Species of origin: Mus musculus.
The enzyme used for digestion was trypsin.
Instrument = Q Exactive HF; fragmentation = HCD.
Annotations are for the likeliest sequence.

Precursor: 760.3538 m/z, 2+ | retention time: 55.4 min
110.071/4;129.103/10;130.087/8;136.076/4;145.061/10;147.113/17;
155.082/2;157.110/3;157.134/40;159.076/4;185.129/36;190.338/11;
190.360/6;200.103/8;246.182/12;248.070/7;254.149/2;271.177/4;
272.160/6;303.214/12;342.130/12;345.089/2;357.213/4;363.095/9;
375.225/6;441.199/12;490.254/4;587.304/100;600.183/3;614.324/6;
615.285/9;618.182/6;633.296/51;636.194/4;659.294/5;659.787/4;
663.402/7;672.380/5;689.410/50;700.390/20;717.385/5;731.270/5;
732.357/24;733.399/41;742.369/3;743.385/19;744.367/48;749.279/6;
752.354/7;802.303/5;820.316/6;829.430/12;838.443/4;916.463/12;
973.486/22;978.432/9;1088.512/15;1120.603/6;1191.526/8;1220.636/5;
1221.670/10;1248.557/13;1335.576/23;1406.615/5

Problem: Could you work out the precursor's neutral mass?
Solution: Multiplying (m/z − 1.00728) by 2 gives a neutral mass of 1518.693 Da.

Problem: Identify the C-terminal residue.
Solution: Lysine, written K.

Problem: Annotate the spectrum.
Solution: 147.113 [y1], 246.182 [y2], 375.225 [y3], 490.254 [y4], 587.304 [y5], 700.390 [y6], 829.430 [y7], 916.463 [y8], 973.486 [y9], 1088.512 [y10], 1191.526 [y11], 1335.576 [y13], 1406.615 [y14], 185.129 [b2], 272.160 [b3], 820.316 [b9], 129.103 [y1-H2O], 130.087 [y1-NH3], 357.213 [y3-H2O], 254.149 [b3-H2O], 802.303 [b9-H2O], 157.134 [a2], 145.061 [int. SG], 159.076 [int. AS], 248.070 [int. SGC], 342.130 [int. PDE], 363.095 [int. SGCD], 441.199 [int. PDEV]

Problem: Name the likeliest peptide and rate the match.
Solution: LASGCDGSEIPDEVK
Reliability: firm, 99%